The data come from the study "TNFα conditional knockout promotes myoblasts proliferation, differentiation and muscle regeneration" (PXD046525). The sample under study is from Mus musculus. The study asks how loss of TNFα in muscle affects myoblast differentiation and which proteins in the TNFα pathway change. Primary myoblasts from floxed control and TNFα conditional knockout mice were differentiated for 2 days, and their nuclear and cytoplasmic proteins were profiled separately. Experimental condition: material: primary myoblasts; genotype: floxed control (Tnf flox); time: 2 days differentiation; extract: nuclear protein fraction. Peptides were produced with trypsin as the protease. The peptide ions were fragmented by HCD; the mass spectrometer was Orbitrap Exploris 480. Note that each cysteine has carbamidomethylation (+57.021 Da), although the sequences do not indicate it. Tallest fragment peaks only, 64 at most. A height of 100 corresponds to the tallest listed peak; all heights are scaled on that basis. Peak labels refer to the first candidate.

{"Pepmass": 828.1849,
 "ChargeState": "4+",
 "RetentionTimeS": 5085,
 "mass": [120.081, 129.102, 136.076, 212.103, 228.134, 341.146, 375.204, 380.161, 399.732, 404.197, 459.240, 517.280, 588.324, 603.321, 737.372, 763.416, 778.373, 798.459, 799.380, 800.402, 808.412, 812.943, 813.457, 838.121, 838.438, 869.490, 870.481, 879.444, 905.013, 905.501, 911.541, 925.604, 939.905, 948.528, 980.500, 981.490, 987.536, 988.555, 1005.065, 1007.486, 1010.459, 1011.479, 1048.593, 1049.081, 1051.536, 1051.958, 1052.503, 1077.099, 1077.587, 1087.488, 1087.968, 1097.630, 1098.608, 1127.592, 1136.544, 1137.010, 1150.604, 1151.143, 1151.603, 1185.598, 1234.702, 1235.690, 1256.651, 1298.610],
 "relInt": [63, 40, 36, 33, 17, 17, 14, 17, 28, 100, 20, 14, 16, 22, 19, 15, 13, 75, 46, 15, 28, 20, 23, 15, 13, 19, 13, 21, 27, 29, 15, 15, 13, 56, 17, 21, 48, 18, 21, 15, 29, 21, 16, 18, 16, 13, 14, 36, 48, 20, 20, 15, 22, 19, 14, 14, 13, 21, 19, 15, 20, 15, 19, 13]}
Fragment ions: 404.197 = y3 +PCK; 517.280 = y4 +L; 588.324 = y5 +A; 798.459 = y7 +PL; 399.732 = y7++; 911.541 = y8 +I; 1097.630 = y10 +SV; 1234.702 = y11 +H; 763.416 = y13++ +YQ; 812.943 = y14++ +V; 869.490 = y15++ +L; 905.013 = y16++ +A; 948.528 = y17++ +S; 1005.065 = y18++ +L; 1048.593 = y19++ +S; 1077.099 = y20++ +G; 459.240 = b4; 799.380 = b7 +PNE; 800.402 = b22+++; 1256.651 = b23++ +I; 129.102 = y1-H2O; 778.373 = b15-NH3++; 212.103 = internal PN; 341.146 = internal PNE; 120.081 = imm. F; 136.076 = imm. Y
Peptide: LKGCPNEPNFGSLSALVYQHSVIPLALPCK
Certainty: 99%
Mods: only the fixed ones
Mass error: +1.7 ppm
Intensity explained: 52%
Source protein: Tensin-1 (Tns1, E9Q0S6)
Order not shown by the fragments: L1-C4, P5-E7, P8-F10, Y18-Q19, S21-V22, P24-L25, P28-K30